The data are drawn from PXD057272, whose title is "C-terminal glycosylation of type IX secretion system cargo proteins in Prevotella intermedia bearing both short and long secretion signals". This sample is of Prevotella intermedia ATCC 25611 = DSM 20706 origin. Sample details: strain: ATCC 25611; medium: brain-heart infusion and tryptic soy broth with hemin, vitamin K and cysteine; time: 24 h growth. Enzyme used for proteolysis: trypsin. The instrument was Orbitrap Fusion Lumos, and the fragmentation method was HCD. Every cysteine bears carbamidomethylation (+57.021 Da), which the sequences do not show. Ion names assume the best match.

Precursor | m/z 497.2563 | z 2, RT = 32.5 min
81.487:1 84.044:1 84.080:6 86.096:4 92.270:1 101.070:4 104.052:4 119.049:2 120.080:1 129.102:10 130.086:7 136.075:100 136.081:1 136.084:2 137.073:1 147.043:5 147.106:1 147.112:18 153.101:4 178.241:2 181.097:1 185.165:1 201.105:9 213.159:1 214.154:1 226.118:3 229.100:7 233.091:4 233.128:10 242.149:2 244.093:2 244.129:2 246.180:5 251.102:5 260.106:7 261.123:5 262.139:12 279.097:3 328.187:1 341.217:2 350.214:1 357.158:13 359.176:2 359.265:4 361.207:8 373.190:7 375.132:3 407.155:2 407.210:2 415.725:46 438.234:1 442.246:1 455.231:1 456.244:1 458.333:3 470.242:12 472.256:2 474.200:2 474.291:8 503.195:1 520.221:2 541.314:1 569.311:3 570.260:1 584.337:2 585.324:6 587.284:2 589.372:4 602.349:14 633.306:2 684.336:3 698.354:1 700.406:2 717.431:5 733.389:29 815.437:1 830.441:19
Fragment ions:
* 147.112 = y1 +K
* 262.139 = y2 +D
* 361.207 = y3 +V
* 474.291 = y4 +L
* 602.349 = y5 +Q
* 733.389 = y6 +M
* 830.441 = y7 +P
* 415.725 = y7²⁺
* 261.123 = b2 +YP
* 520.221 = b4 +MQ
* 633.306 = b5 +L
* 129.102 = y1-H2O
* 130.086 = y1-NH3
* 244.129 = y2-H2O
* 584.337 = y5-H2O
* 585.324 = y5-NH3
* 407.210 = y7-NH3²⁺
* 503.195 = b4-NH3
* 233.128 = a2
* 185.165 = internal-LV-CO
* 201.105 = internal-PM-CO
* 213.159 = internal-LV
* 214.154 = internal-QL-CO
* 229.100 = internal-PM
* 242.149 = internal-QL
* 260.106 = internal-MQ
* 328.187 = internal-LVD
* 341.217 = internal-QLV
* 357.158 = internal-PMQ
* 373.190 = internal-MQL
* 456.244 = internal-QLVD
* 470.242 = internal-PMQL
* 472.256 = internal-MQLV
* 569.311 = internal-PMQLV
* 684.336 = internal-PMQLVD
* 84.044 = imm. Q-NH3
* 84.080 = imm. K-NH3
* 86.096 = imm. L/I
* 101.070 = imm. Q
* 104.052 = imm. M
* 136.075 = imm. Y
ID: YPMQLVDK
Probability correct: 0.99
Modified residues: none
Calculated mass: 992.5001 Da
Intensity explained: 82%
Backbone bonds with an ion: 7 of 7
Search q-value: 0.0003
Measured neutral mass: 992.498 Da
Order taken from the database: none